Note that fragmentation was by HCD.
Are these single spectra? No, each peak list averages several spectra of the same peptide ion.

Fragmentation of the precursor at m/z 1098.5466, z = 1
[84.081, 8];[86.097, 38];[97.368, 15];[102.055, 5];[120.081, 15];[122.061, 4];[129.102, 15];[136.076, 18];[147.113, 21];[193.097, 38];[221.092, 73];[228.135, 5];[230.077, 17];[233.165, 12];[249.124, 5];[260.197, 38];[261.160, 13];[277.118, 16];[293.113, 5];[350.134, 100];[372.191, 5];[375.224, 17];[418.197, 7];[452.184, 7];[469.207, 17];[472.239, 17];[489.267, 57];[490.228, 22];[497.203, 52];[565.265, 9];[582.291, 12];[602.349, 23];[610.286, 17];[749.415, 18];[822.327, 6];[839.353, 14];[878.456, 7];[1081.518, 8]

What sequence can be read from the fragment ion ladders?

Precursor m/z 1098.5466 at 1+ works out to 1097.539 Da neutral mass.

In the y series, reading runs from the C-terminus and begins at water plus a proton (19.018):
y1 147.113: +128.095 = K
y2 260.197: +113.084 = L/I
y3 375.224: +115.027 = D
y4 489.267: +114.043 = N
y5 602.349: +113.082 = L/I
y6 749.415: +147.066 = F
y7 878.456: +129.041 = E
Between the last y ion and the whole peptide (MH+): 220.09 = a mass that would fit G + Y

b series read N-terminus first; origin at a proton (1.007):
b2 221.092: +220.085 = a mass that would fit G + Y
b3 350.134: +129.042 = E
b4 497.203: +147.069 = F
b5 610.286: +113.083 = L/I
b7 839.353: +229.067 = a mass that would fit D + N
Between the last b ion and the whole peptide (MH+ - H2O): 241.18 = a mass that would fit K + L/I

Together the steps give [gap 220.085]EFLNDLK, with each open stretch written as its mass. Mass does not tell L from I, so L stands for either.

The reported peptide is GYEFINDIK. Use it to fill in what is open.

GY weighs 220.085, for the gap of 220.085.
Peptide mass: 1097.539 Da (calculated).

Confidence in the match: almost certain, 99%
Explained peaks: {"immonium K-17": 84.08, "immonium L/I": 86.10, "immonium E": 102.06, "immonium F": 120.08, "y1-18": 129.10, "immonium Y": 136.08, "y1": 147.11, "a2": 193.10, "b2": 221.09, "internal IN": 228.14, "internal ND": 230.08, "internal FI-28": 233.17, "internal EF-28": 249.12, "y2": 260.20, "internal FI": 261.16, "internal EF": 277.12, "internal YE": 293.11, "b3": 350.13, "y3": 375.22, "a4": 469.21, "y4-17": 472.24, "y4": 489.27, "internal FIND": 490.23, "b4": 497.20, "a5": 582.29, "y5": 602.35, "b5": 610.29, "y6": 749.42, "b7-17": 822.33, "b7": 839.35, "y7": 878.46, "prec-17": 1081.52}